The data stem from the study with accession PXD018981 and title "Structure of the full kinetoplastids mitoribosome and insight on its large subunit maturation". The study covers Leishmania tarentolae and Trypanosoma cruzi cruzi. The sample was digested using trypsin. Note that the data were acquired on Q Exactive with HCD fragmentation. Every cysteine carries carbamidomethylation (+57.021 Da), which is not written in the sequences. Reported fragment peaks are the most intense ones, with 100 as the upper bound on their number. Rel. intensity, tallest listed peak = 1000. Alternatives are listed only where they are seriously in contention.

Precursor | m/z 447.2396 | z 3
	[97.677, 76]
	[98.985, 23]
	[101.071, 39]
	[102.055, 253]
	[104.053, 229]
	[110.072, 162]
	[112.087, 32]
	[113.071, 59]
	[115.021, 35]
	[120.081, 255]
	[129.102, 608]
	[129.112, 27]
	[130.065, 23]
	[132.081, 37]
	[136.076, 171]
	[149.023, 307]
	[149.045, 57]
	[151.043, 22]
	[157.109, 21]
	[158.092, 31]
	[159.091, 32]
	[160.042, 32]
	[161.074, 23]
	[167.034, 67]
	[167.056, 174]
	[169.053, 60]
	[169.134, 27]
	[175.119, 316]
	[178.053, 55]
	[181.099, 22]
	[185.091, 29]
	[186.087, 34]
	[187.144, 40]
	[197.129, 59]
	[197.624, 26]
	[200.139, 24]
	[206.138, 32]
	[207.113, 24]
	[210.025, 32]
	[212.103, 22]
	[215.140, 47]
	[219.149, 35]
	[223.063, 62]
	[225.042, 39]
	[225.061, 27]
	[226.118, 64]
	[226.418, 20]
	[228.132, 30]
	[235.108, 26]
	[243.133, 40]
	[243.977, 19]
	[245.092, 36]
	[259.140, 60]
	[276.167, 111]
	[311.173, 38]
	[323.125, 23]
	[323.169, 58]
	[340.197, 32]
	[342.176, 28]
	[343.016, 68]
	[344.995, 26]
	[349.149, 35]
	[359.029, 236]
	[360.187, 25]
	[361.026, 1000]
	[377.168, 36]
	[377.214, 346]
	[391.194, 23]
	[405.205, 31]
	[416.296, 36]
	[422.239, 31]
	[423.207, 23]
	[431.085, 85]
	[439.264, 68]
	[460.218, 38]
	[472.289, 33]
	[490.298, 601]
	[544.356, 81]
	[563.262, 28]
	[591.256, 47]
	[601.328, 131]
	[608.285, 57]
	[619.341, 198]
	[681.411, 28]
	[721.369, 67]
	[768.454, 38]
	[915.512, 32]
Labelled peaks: 175.119 is y1+; 276.167 is y2+; 377.214 is y3+; 490.298 is y4+; 619.341 is y5+; 423.207 is b3+; 608.285 is b5+; 721.369 is b6+; 157.109 is y1-H2O+; 158.092 is y1-NH3+; 259.140 is y2-NH3+; 360.187 is y3-NH3+; 472.289 is y4-H2O+; 601.328 is y5-H2O+; 591.256 is b5-NH3+; 349.149 is int(YAN); 102.055 is imm E; 104.053 is imm M; 112.087 is imm R-NH3; 129.112 is imm R; 136.076 is imm Y
Ranking:
1. MKYANLELTTR: 98%
Modified residues: none; Molecular formula: C58H98N16O18S; Calculated monoisotopic mass: 1338.6966 Da; Mass error: +0.3 ppm; Share of listed intensity explained: 36%; Bond coverage: 7 of 10; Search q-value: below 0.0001; Source protein: Uncharacterized protein (LtaPh_3032700, A0A640KMK1); Organism: Leishmania tarentolae; Neutral mass: 1338.697 Da; Residues whose order the peaks leave open: M1-Y3, A4-N5